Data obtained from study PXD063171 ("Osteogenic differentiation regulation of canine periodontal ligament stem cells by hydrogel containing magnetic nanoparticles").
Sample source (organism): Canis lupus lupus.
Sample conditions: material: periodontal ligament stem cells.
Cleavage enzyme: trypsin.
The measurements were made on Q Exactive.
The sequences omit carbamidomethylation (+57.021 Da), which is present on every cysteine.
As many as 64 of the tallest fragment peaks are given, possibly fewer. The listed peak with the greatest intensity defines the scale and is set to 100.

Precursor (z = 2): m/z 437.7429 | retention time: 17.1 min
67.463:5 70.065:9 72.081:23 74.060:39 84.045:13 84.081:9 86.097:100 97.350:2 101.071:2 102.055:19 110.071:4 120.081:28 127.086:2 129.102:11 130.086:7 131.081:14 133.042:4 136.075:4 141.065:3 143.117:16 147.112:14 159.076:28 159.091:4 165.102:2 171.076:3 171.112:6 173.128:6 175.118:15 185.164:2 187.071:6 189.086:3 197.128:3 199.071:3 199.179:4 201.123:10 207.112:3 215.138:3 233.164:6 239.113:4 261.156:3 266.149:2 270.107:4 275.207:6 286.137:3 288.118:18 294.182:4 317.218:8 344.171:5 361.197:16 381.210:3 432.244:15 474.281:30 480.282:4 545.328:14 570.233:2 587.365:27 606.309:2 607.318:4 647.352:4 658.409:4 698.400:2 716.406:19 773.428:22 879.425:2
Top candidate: TGEILWR [confident, 99%]
Mods: none; Elemental formula: C40H63N11O11; Calculated mass: 873.4709 Da; Share of listed intensity explained: 58%; Bonds covered: 6 of 6; Measured neutral mass: 873.471 Da; Residues whose order the peaks leave open: none
Assigned peaks:
74.06,a1
84.05,immonium E-H2O
86.10,immonium L/I
102.06,immonium E
131.08,a2
141.07,b2-H2O
159.08,b2
159.09,immonium W
175.12,y1
187.07,int(GE)
270.11,b3-H2O
288.12,b3
294.18,y4(2+)
344.17,y2-NH3
361.20,y2
474.28,y3
587.37,y4
698.40,y5-H2O
716.41,y5
773.43,y6